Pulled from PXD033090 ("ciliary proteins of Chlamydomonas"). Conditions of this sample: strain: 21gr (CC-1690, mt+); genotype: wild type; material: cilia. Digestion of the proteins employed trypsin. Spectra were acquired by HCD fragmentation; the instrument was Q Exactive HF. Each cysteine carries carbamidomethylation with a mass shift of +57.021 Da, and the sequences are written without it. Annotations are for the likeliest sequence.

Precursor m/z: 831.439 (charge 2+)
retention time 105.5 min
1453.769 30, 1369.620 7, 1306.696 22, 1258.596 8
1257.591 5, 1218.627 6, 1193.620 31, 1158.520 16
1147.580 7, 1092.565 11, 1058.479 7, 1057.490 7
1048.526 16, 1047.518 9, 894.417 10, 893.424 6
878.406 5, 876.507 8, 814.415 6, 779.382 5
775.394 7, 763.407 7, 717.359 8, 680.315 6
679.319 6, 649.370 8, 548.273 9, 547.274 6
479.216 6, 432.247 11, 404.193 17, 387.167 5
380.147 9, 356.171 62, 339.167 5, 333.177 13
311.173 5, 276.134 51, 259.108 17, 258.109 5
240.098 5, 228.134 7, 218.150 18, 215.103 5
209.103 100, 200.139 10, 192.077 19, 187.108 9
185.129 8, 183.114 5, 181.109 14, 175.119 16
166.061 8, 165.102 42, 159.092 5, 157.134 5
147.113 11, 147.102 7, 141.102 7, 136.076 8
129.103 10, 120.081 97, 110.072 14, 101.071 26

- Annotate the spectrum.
  * 175.119 = y1
* 649.370 = y5
* 763.407 = y6
* 876.507 = y7
* 1092.565 = y9
* 1193.620 = y10
* 1306.696 = y11
* 1453.769 = y12
* 209.103 = b2
* 356.171 = b3
* 547.274 = b10-NH3++
* 181.109 = a2
* 200.139 = internal LN-CO
* 228.134 = internal LN
* 110.072 = immonium H
* 120.081 = immonium F
* 136.076 = immonium Y

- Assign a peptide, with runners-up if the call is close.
  AHFITSELNPTLYR - 0.99

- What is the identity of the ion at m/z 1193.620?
  mz=1193.620; ion=y10; description=the last 10 residues (TSELNPTLYR), charge 1+

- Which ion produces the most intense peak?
  The peak at m/z 209.103 comes from b2, that is, the first 2 residues (AH), charge 1+.

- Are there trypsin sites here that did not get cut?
  No.